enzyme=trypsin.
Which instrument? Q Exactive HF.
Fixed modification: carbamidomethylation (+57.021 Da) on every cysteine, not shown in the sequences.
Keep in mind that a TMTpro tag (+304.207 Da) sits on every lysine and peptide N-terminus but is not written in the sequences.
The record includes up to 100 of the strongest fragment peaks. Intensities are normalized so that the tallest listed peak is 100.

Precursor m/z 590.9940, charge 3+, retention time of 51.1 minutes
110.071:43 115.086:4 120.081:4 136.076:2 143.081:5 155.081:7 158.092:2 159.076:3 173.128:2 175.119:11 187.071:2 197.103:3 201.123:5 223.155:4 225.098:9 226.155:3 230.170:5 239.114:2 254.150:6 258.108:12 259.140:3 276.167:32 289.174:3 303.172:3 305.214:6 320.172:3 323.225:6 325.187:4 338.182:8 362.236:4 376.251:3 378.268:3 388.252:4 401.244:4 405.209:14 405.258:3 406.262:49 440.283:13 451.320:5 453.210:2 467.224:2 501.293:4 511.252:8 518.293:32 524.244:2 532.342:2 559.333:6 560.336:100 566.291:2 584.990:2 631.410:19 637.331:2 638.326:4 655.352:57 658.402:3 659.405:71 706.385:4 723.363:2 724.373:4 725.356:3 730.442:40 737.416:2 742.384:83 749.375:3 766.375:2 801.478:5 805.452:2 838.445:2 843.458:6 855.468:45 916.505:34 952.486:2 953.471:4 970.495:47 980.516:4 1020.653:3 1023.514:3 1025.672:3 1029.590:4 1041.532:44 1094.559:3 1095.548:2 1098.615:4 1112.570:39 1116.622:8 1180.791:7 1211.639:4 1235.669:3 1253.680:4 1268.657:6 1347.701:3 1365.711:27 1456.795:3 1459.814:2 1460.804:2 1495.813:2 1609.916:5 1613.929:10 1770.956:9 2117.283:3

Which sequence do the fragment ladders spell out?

With a charge of 3+, the precursor at m/z 590.9940 amounts to 1769.960 Da as a neutral molecule.

y series from the C-terminal end, starting value H2O + H+ (19.018):
y1 175.119: +156.101 = R
y2 276.167: +101.048 = T
y3 405.209: +129.042 = E
y4 518.293: +113.084 = L/I
y5 655.352: +137.059 = H
y6 742.384: +87.032 = S
y7 855.468: +113.084 = L/I
y8 970.495: +115.027 = D
y9 1041.532: +71.037 = A
y10 1112.570: +71.038 = A
y11 1211.639: +99.069 = V
y12 1268.657: +57.018 = G
y13 1365.711: +97.054 = P
Gap from the last y ion to MH+: 405.26 = T with the terminal +304.21

Take a proton (1.007) as the start and read the b series from the N-terminus:
b1 406.262: +405.255 = T with the terminal +304.21
b3 560.336: +154.074 = possibly G + P (order not shown)
b4 659.405: +99.069 = V
b5 730.442: +71.037 = A
b6 801.478: +71.036 = A
b7 916.505: +115.027 = D
b8 1029.590: +113.085 = L/I
b9 1116.622: +87.032 = S
b10 1253.680: +137.058 = H
b12 1495.813: +242.133 = possibly E + L/I (order not shown)
Gap from the last b ion to MH+ - H2O: 257.14 = possibly R + T (order not shown)

The sequence assigned to this spectrum is TPGVAADLSHIETR, and its computed mass is 1769.960 Da. The masses do not tell L from I, so that choice is not read from the ladders.

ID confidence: 0.99
Explained peaks:
m/z 175.12: y1 +R
m/z 276.17: y2 +T
m/z 405.21: y3 +E
m/z 518.29: y4 +I
m/z 655.35: y5 +H
m/z 742.38: y6 +S
m/z 855.47: y7 +L
m/z 970.50: y8 +D
m/z 1041.53: y9 +A
m/z 1112.57: y10 +A
m/z 1211.64: y11 +V
m/z 1268.66: y12 +G
m/z 1365.71: y13 +P
m/z 406.26: b1 +T
m/z 560.34: b3 +PG
m/z 659.41: b4 +V
m/z 730.44: b5 +A
m/z 801.48: b6 +A
m/z 916.51: b7 +D
m/z 1029.59: b8 +L
m/z 1116.62: b9 +S
m/z 1253.68: b10 +H
m/z 1495.81: b12 +IE
m/z 158.09: y1-NH3
m/z 259.14: y2-NH3
m/z 638.33: y5-NH3
m/z 724.37: y6-H2O
m/z 725.36: y6-NH3
m/z 838.45: y7-NH3
m/z 952.49: y8-H2O
m/z 953.47: y8-NH3
m/z 1023.51: y9-H2O
m/z 1094.56: y10-H2O
m/z 1095.55: y10-NH3
m/z 1347.70: y13-H2O
m/z 1098.62: b9-H2O
m/z 1235.67: b10-H2O
m/z 378.27: a1
m/z 532.34: a3
m/z 631.41: a4
m/z 584.99: precursor-H2O³⁺
m/z 1770.96: precursor
m/z 115.09: int(AA-CO)
m/z 143.08: int(AA)
m/z 155.08: int(PG)
m/z 159.08: int(AD-CO)
m/z 173.13: int(LS-CO)
m/z 187.07: int(AD)
m/z 197.10: int(SH-CO)
m/z 201.12: int(LS)
m/z 225.10: int(SH)
m/z 254.15: int(PGV)
m/z 258.11: int(AAD)
m/z 320.17: int(LSH-H2O)
m/z 325.19: int(PGVA)
m/z 338.18: int(LSH)
m/z 453.21: int(DLSH)
m/z 467.22: int(SHIE)
m/z 511.25: int(PGVAAD)
m/z 110.07: imm H
m/z 305.21: cleaved tag